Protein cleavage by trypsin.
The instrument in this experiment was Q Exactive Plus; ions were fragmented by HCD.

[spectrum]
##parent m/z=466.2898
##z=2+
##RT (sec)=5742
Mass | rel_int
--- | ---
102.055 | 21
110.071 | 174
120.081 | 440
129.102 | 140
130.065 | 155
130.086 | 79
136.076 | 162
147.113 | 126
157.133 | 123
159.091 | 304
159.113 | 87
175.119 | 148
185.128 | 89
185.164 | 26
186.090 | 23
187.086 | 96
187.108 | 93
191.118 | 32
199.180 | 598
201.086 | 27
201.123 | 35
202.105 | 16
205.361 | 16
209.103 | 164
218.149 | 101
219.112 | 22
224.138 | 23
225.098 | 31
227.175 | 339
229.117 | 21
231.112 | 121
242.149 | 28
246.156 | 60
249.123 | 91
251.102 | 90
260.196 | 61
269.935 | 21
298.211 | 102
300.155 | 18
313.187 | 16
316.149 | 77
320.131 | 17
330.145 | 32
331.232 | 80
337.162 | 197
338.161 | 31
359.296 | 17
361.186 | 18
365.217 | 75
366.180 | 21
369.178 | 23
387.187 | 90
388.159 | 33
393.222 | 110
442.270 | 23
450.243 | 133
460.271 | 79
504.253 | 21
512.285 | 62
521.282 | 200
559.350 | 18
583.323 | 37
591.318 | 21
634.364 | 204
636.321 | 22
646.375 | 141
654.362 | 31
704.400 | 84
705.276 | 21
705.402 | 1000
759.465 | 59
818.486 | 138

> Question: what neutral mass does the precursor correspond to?
By the relation M = (m/z − 1.00728) × 2, M is 930.565 Da.

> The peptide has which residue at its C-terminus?
It is arginine (R).

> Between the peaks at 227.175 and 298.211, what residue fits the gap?
The gap comes to 71.036. The residue that fits is alanine (A), residue mass 71.037.

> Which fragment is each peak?
175.12 -> y1 | 246.16 -> y2 | 393.22 -> y3 | 521.28 -> y4 | 634.36 -> y5 | 705.40 -> y6 | 818.49 -> y7 | 227.18 -> b2 | 298.21 -> b3 | 504.25 -> y4-NH3 | 199.18 -> a2 | 157.13 -> int. LA-CO | 185.13 -> int. LA | 191.12 -> int. FA-CO | 219.11 -> int. FA | 242.15 -> int. LQ | 313.19 -> int. ALQ | 120.08 -> imm F

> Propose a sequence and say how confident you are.
LLALQFAR
Assignment confidence: 0.99
Likely also present: AHQLWLSVEALK [z=3] - 147.11 -> y1 | 209.10 -> b2 | 260.20 -> y2 | 331.23 -> y3 | 337.16 -> b3 | 450.24 -> b4 | 636.32 -> b5 | 646.38 -> y6